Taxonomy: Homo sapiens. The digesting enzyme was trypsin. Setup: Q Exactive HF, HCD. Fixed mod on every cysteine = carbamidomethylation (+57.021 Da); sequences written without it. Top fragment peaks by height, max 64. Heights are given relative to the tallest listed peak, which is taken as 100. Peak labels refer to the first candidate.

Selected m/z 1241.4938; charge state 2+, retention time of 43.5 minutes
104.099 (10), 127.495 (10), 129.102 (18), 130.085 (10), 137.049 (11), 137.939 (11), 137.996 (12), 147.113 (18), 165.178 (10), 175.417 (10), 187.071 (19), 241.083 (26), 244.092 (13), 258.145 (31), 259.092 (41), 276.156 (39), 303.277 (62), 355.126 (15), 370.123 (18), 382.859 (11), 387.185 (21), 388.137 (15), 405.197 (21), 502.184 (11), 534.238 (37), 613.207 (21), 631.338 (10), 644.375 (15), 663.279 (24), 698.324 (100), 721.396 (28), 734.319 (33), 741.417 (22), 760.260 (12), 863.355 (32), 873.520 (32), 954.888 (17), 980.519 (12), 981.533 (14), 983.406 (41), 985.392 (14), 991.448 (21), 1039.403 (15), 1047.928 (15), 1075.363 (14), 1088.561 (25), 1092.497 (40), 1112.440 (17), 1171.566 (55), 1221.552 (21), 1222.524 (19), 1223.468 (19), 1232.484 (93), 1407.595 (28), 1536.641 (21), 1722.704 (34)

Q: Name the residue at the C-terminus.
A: Lysine (K)

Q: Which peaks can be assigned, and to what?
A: 147.113 [y_1 +K]; 276.156 [y_2 +E]; 405.197 [y_3 +E]; 534.238 [y_4 +E]; 663.279 [y_5 +E]; 734.319 [y_6 +A]; 863.355 [y_7 +E]; 991.448 [y_8 +K]; 1092.497 [y_9 +T]; 1221.552 [y_10 +E]; 1407.595 [y_12 +GE]; 1536.641 [y_13 +E]; 1722.704 [y_15 +GE]; 954.888 [y_17(2+) +GE]; 983.406 [y_18(2+) +G]; 1047.928 [y_19(2+) +E]; 1112.440 [y_20(2+) +E]; 259.092 [b_2 +EE]; 388.137 [b_3 +E]; 760.260 [b_7]; 1075.363 [b_10 +GEE]; 1039.403 [b_19(2+)]; 129.102 [y_1-H2O]; 130.085 [y_1-NH3]; 258.145 [y_2-H2O]; 387.185 [y_3-H2O]; 241.083 [b_2-H2O]; 370.123 [b_3-H2O]; 613.207 [b_6-H2O]; 1232.484 [prec-H2O(2+)]; 187.071 [EG internal]; 244.092 [EGG internal]

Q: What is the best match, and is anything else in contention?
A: EEEEGGEGEEGEETKEAEEEEK (confidence 99%)

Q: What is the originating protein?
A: Neurofilament light polypeptide (NEFL, P07196), residues 507 to 528.

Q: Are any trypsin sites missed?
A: Yes: after K15 (1 in all).